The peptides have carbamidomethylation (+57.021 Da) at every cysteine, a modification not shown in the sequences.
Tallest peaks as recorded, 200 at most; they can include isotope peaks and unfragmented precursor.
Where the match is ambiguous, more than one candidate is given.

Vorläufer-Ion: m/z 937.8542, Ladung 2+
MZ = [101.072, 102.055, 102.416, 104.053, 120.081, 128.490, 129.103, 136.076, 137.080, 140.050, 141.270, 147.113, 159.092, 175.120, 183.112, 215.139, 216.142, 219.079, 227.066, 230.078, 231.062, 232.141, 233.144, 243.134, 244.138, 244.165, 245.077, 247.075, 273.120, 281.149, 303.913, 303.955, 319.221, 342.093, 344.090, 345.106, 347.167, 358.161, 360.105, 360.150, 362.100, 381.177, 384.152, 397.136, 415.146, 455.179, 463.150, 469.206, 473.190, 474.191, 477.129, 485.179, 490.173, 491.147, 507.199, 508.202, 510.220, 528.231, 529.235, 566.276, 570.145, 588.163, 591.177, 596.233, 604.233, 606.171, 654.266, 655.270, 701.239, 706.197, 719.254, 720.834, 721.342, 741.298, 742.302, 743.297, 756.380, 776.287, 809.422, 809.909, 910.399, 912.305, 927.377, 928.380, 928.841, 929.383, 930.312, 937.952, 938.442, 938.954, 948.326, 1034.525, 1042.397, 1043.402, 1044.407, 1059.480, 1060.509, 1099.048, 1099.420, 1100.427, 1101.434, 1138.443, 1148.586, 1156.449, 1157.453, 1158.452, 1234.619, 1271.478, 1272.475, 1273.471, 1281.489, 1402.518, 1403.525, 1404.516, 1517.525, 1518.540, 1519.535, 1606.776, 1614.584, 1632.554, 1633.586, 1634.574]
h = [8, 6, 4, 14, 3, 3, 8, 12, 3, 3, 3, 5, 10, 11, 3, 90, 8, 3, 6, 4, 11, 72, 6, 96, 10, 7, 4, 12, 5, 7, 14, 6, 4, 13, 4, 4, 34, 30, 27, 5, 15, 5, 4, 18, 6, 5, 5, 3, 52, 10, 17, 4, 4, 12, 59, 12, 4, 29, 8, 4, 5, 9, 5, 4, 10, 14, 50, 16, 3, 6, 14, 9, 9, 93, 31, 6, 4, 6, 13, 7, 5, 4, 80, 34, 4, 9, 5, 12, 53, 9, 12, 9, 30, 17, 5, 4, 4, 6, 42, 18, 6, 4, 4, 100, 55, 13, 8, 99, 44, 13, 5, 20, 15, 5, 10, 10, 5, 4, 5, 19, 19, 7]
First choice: IEDDMDGGDWSFCDGR
Match confidence: confident
Elemental formula: C76H107N21O31S2
Precursor error: +2.9 ppm
Share of listed intensity explained: 77%
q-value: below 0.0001
Organism: Mus musculus
Neutral mass: 1873.694 Da
Residues whose order the peaks leave open: I1-E2
Peak assignments: 102.055 -> imm. E, 104.053 -> imm. M, 120.081 -> imm. F, 159.092 -> imm. W, 175.120 -> y1, 215.139 -> a2, 216.142 -> a2+i, 219.079 -> int DM-CO, 227.066 -> int ED-H2O, 230.078 -> int DGG, 231.062 -> int DD, 232.141 -> y2, 233.144 -> y2+i, 243.134 -> b2, 244.138 -> b2+i, 245.077 -> int ED, 247.075 -> int DM, 342.093 -> int EDD-H2O, 345.106 -> int DGGD, 347.167 -> y3, 358.161 -> b3, 360.105 -> int EDD, 362.100 -> int DDM, 455.179 -> b4-H2O, 473.190 -> b4, 474.191 -> b4+i, 477.129 -> int DDMD, 490.173 -> y4-NH3, 491.147 -> int EDDM, 507.199 -> y4, 508.202 -> y4+i, 604.233 -> b5, 654.266 -> y5, 655.270 -> y5+i, 701.239 -> b6-H2O, 719.254 -> b6, 741.298 -> y6, 742.302 -> y6+i, 776.287 -> b7, 927.377 -> y7, 928.380 -> y7+i, 928.841 -> parent-H2O²⁺, 929.383 -> y7+2i, 930.312 -> b9-H2O, 948.326 -> b9, 1042.397 -> y8, 1043.402 -> y8+i, 1044.407 -> y8+2i, 1099.420 -> y9, 1100.427 -> y9+i, 1101.434 -> y9+2i, 1138.443 -> y10-H2O, 1156.449 -> y10, 1157.453 -> y10+i, 1158.452 -> y10+2i, 1271.478 -> y11, 1272.475 -> y11+i, 1273.471 -> y11+2i, 1402.518 -> y12, 1403.525 -> y12+i, 1404.516 -> y12+2i, 1632.554 -> y14

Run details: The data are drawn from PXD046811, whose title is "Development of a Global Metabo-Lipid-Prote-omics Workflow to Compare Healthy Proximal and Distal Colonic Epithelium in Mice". Material from Mus musculus was analysed. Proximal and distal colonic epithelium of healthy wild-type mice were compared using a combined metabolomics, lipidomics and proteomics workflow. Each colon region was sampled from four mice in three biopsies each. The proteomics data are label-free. Recorded for this sample: genotype: wild type; health: healthy. Proteins were cut into peptides with trypsin. Fragment spectra were generated by HCD and measured on Q Exactive HF-X.